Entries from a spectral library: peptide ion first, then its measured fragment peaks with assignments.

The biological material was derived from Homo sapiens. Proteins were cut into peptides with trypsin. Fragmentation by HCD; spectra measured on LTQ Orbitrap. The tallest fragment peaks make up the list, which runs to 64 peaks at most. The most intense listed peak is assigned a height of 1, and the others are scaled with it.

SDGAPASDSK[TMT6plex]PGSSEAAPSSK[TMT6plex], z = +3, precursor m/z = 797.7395
* 102.055=0.09 "immonium E"
* 112.050=0.02
* 115.050=0.03
* 115.086=0.03
* 136.062=0.10
* 141.102=0.03 "internal AP-CO"
* 152.056=0.09
* 169.097=0.03 "internal AP"
* 173.503=0.09
* 173.512=0.07
* 175.119=0.03
* 199.072=0.03
* 201.087=0.03 "internal EA"
* 203.066=0.09 "b2"
* 230.170=0.19 "tag ion"
* 241.082=0.06
* 244.092=0.03 "internal DGA"
* 245.077=0.03
* 256.129=0.03 "internal PAS"
* 259.092=0.06
* 260.088=0.35 "b3"
* 270.108=0.03
* 272.171=0.03
* 274.092=0.05
* 285.120=0.07
* 303.130=0.08 "a4"
* 313.114=0.07 "b4-H2O"
* 324.199=0.14 "y4++"
* 330.060=0.06
* 331.125=0.06 "b4"
* 357.140=0.03
* 371.155=0.10 "internal PASD"
* 376.275=0.13 "y1"
* 408.226=0.08
* 440.177=0.03
* 445.298=0.03 "y2-H2O"
* 458.189=0.03 "internal PASDS"
* 463.308=0.11 "y2"
* 550.339=0.10 "y3"
* 621.262=0.05
* 636.813=0.06
* 646.391=0.03
* 647.393=1.00 "y4"
* 672.337=0.14
* 688.290=0.03
* 693.855=0.03
* 707.855=0.07
* 716.284=0.08
* 718.432=0.15 "y5"
* 748.841=0.06
* 773.139=0.03
* 789.465=0.11 "y6"
* 815.447=0.22 "internal PASDSK[TMT6plex]"
* 817.461=0.03
* 845.972=0.17 "y13++"
* 903.488=0.09 "y14++"
* 947.003=0.19 "y15++"
* 982.519=0.06 "y16++"
* 1005.538=0.05 "y8"
* 1030.546=0.03
* 1031.046=0.45 "y17++"
* 1044.555=0.02
* 1145.560=0.05 "b10"
* 1246.646=0.19 "y11"
Confidence: high, 99%

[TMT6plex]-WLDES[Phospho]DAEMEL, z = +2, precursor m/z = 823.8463
* 100.639=0.09
* 100.704=0.08
* 102.055=0.14 "immonium E"
* 103.039=0.23
* 104.052=0.20 "immonium M"
* 120.080=0.10
* 133.086=0.13
* 146.432=0.10
* 173.510=0.80
* 187.969=0.12
* 188.018=0.12
* 188.097=0.10
* 197.128=0.18
* 215.878=0.10
* 233.095=0.19 "internal EM-CO"
* 243.133=0.72 "y2-H2O"
* 244.063=0.12
* 261.090=0.53 "internal EM"
* 372.845=0.11
* 416.249=0.18 "b1"
* 427.703=0.13
* 427.742=0.13
* 479.229=1.00
* 514.746=0.15
* 529.333=0.24 "b2"
* 644.359=0.69 "b3"
* 842.423=0.17 "b5-H3PO4"
* 920.779=0.12
* 957.446=0.73 "b6-H3PO4"
* 1028.481=0.44 "b7-H3PO4"
* 1055.419=0.16 "b6"
* 1154.766=0.13
* 1157.529=0.88 "b8-H3PO4"
* 1207.684=0.12
* 1255.510=0.47 "b8"
Confidence: high, 99%

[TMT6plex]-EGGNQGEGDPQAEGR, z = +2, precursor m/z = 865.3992
* 112.050=0.01
* 119.274=0.01
* 136.061=0.01
* 152.057=0.05
* 158.092=0.01 "y1-NH3"
* 172.107=0.01
* 173.505=0.03
* 175.118=0.03 "y1"
* 226.118=0.03 "internal PQ"
* 230.170=0.07 "tag ion"
* 232.140=0.09 "y2"
* 331.216=0.05 "a1"
* 359.212=0.08 "b1"
* 361.183=0.01 "y3"
* 426.199=0.01 "internal PQAE"
* 428.170=0.01
* 432.219=0.01 "y4"
* 587.298=0.04 "b4"
* 597.301=0.01
* 639.318=0.01 "y6-H2O"
* 640.303=0.04 "y6-NH3"
* 657.330=1.00 "y6"
* 687.363=0.01 "a5"
* 715.358=0.05 "b5"
* 772.375=0.03 "b6"
* 799.352=0.01
* 801.380=0.05
* 817.351=0.03
* 829.377=0.04 "y8"
* 856.394=0.03 "precursor-H2O++"
* 856.888=0.07 "precursor-NH3++"
* 873.425=0.01 "a7"
* 901.417=0.06 "b7"
* 958.431=0.04
* 975.452=0.01
* 1001.480=0.02
* 1015.443=0.03 "y10"
* 1055.451=0.01 "b9-H2O"
* 1056.442=0.04 "b9-NH3"
* 1072.462=0.04
* 1073.467=0.66 "b9"
* 1371.581=0.03 "y14"
* 1572.676=0.03
* 1575.669=0.03
Confidence: high, 99%

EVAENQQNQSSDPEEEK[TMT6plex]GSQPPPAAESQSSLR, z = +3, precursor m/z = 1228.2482
* 136.061=0.03
* 138.055=0.10
* 152.056=0.03
* 168.065=0.04
* 173.503=0.23
* 173.513=0.15
* 175.119=0.05 "y1"
* 201.087=0.04 "internal AE"
* 201.123=0.11 "a2"
* 204.086=0.12
* 226.082=0.05
* 230.170=0.04 "tag ion"
* 243.108=0.09 "internal NQ"
* 282.144=0.05 "b3-H2O"
* 300.155=0.06 "b3"
* 354.140=0.04 "internal ENQ-H2O"
* 355.123=0.04
* 366.138=0.04
* 371.166=0.10 "internal NQQ"
* 372.151=0.03 "internal ENQ"
* 411.187=0.03 "b4-H2O"
* 426.249=0.03
* 426.301=0.04
* 426.338=0.05
* 426.367=0.03
* 462.266=0.04 "y4"
* 523.267=0.11 "y10++"
* 571.793=0.44 "y11++"
* 572.243=0.03
* 581.814=0.03
* 620.318=0.24 "y12++"
* 654.270=0.03 "b6-NH3"
* 677.356=0.17 "y6"
* 799.354=0.04 "b7"
* 806.400=0.09 "y7"
* 842.445=0.05 "internal PEEEK[TMT6plex]"
* 877.439=0.05 "y8"
* 935.006=0.12 "y16++"
* 986.493=0.04
* 991.005=0.04 "y17-NH3++"
* 999.523=0.14 "y17++"
* 1039.610=0.03
* 1045.526=0.26 "y10"
* 1064.045=0.10 "y18++"
* 1086.564=0.03
* 1114.555=0.13
* 1129.056=0.04
* 1142.579=0.23 "y11"
* 1159.576=0.05
* 1168.086=0.05 "y20-H2O++"
* 1168.585=0.10 "y20-NH3++"
* 1176.596=0.05
* 1177.092=0.60 "y20++"
* 1222.599=0.04 "y12-NH3"
* 1235.105=0.13
* 1239.629=1.00 "y12"
* 1278.135=0.08
* 1278.608=0.08
* 1321.634=0.12 "y23++"
* 1377.153=0.04 "y24-NH3++"
* 1403.642=0.04 "b24++"
* 1442.685=0.05 "y25++"
* 1511.731=0.05 "y15"
* 1586.784=0.03
Confidence: high, 99%